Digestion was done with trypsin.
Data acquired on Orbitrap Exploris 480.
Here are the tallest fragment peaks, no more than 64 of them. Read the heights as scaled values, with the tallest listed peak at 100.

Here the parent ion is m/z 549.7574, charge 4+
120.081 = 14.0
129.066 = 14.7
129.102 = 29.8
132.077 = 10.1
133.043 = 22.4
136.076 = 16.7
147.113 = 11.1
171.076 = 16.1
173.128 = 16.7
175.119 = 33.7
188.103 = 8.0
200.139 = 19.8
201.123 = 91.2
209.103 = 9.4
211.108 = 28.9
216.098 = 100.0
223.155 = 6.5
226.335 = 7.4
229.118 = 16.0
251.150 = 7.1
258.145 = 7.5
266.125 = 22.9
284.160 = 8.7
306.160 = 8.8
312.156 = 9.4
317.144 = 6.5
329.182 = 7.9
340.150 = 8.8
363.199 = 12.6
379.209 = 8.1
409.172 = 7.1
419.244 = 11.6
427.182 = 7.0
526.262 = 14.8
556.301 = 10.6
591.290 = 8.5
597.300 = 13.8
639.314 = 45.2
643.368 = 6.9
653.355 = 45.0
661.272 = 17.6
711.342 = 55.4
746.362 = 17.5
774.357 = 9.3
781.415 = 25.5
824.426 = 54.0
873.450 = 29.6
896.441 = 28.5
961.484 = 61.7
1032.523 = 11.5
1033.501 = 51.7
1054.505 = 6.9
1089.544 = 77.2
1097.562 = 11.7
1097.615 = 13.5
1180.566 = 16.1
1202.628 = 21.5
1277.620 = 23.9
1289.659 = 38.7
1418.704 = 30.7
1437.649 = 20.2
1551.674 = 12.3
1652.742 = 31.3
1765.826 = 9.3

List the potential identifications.
#1 SQTNLTNC(+57.02)PFHDQPHLMR	99%

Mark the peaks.
y1 +R 175.119
y2 +M 306.160
y3 +L 419.244
y4 +H 556.301
y5 +P 653.355
y6 +Q 781.415
y7 +D 896.441
y8 +H 1033.501
y9 +F 1180.566
y10 +P 1277.620
y10^2 639.314
y11 +C(+57.02) 1437.649
y13 +TN 1652.742
y14 +L 1765.826
b2 +SQ 216.098
b3 +T 317.144
b5-H2O 526.262
a2 188.103
internal TNL 329.182
F immonium 120.081
C(cam) immonium 133.043
Likely also present: EVESIGAHLNAYSTR/3 at m/z 549.61, with b2 229.118, y3 363.199, y5 597.300, y6 711.342, y7 824.426, y8 961.484, y9 1032.523, y10 1089.544, y11 1202.628, y12 1289.659, y13 1418.704